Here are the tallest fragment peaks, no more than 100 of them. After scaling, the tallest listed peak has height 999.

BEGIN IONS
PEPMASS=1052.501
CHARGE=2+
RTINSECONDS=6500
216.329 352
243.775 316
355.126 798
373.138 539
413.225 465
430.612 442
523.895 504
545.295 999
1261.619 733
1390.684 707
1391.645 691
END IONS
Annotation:
1261.62: y11+
1390.68: y12+ +E
373.14: b3+ +EQD
355.13: b3-H2O+
What it could be:
1. EQDVEIETQETEIADLNK | 60%
Precursor neutral mass: 2102.987 Da

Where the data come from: Whole cell extracts or sucrose-gradient fractions digested with LysC/trypsin (iST PreOmics kit); nano-LC C18 with DMSO/formic acid gradients; data-dependent positive mode on Q Exactive (HCD) or LTQ Orbitrap Velos (CID); MaxQuant label-free quantification. The sample: organism: Bdellovibrio bacteriovorus; material: cells; extract: whole cell extract; method: Q Exactive, HCD, 120 min gradient. Proteolytic enzyme: trypsin. Precursors were fragmented using HCD.